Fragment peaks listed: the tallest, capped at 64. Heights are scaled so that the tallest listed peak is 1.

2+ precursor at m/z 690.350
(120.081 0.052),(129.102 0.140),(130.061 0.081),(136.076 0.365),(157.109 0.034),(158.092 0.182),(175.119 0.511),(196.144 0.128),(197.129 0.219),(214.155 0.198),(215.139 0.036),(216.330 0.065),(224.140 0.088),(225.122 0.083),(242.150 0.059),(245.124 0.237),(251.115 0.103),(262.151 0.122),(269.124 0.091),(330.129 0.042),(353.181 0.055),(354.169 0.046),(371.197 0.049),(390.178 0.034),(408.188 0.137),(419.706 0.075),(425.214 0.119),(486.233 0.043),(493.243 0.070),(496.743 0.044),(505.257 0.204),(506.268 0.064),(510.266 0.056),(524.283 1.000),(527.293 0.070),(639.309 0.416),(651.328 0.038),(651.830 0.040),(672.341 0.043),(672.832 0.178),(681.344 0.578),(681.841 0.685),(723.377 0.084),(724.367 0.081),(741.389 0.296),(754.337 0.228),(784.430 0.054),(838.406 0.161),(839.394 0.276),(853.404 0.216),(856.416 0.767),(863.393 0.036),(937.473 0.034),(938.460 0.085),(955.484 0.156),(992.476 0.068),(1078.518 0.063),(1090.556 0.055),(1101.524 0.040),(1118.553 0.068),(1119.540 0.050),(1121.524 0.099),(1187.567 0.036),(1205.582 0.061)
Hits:
#1 QLERVDDVYSR, probability 99%
Mods: none; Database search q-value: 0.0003; Observed mass: 1378.685 Da; Residues whose order the peaks leave open: Q1-L2
Peak annotations:
  524.283 y4
  856.416 b7
  681.841 precursor-NH3²⁺
  681.344 precursor-H2O²⁺
  175.119 y1
  639.309 y5
  136.076 Y immonium
  741.389 b6
  839.394 b7-NH3
  245.124 y2-NH3
  754.337 y6
  853.404 y7
  505.257 y8²⁺
  214.155 a2
  158.092 y1-NH3
  838.406 b7-H2O
  955.484 b8
  408.188 y3-NH3
  262.151 y2
  425.214 y3
  1121.524 y9-NH3
  224.140 b2-H2O
  938.460 b8-NH3
  723.377 b6-H2O
  225.122 b2-NH3
  724.367 b6-NH3
  419.706 b7-H2O²⁺
  527.293 b4
  992.476 y8-NH3
  1118.553 b9
  506.268 y4-H2O
  1205.582 b10
  242.150 b2
  510.266 b4-NH3
  353.181 b3-H2O
  1090.556 a9
  354.169 b3-NH3
  496.743 y8-NH3²⁺
  486.233 internal RVDD
  330.129 internal VDD
  1101.524 b9-NH3
  1187.567 b10-H2O
  937.473 b8-H2O
  157.109 y1-H2O

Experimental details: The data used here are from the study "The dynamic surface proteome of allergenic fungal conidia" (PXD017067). Experimental condition: organism: Alternaria alternata; material: resting conidia. For digestion, trypsin was used. The experiment used Q Exactive as its mass spectrometer.